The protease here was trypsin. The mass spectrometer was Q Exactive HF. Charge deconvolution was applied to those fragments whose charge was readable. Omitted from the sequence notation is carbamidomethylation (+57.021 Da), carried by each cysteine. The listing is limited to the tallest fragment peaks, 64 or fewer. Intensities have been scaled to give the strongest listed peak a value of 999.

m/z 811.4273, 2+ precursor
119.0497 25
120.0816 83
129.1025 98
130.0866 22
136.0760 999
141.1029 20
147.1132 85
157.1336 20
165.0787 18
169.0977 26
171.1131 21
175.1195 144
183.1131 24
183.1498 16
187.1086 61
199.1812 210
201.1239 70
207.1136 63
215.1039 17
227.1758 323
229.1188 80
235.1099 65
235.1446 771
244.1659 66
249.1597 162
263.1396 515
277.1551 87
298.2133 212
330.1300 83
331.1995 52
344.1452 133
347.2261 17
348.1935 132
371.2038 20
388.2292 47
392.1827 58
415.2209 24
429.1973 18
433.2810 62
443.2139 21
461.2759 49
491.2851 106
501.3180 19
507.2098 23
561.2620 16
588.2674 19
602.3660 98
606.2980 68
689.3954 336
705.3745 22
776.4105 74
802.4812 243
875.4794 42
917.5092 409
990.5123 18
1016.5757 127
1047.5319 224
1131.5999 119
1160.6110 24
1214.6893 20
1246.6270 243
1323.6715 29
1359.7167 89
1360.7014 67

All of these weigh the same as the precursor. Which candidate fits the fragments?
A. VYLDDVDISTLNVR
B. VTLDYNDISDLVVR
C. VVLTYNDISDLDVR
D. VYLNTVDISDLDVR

Result: A, VYLDDVDISTLNVR. The b and y ion matches total 12 for A, 2 for B, 1 for C and 4 for D.

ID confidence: very strong
Labelled peaks: imm. Y 136.0760; a2+ 235.1446; b2+ 263.1396; y8+ 917.5092; y6+ 689.3954; y11+ 1246.6270; y7+ 802.4812; internal YL-CO 249.1597; y1+ 175.1195; internal LDD 344.1452; y9+ 1016.5757; y10+ 1131.5999; y5+ 602.3660; y12+ 1359.7167; internal YL 277.1551; internal DDV 330.1300; internal LD 229.1188; internal IS 201.1239; internal DV-CO 187.1086; internal YLD 392.1827; y3+ 388.2292; internal IS-H2O 183.1131; internal VDIS 415.2209; internal YLDD 507.2098; internal LDDV 443.2139; y3-NH3+ 371.2038; b5-H2O+ 588.2674; y4+ 501.3180; internal DV 215.1039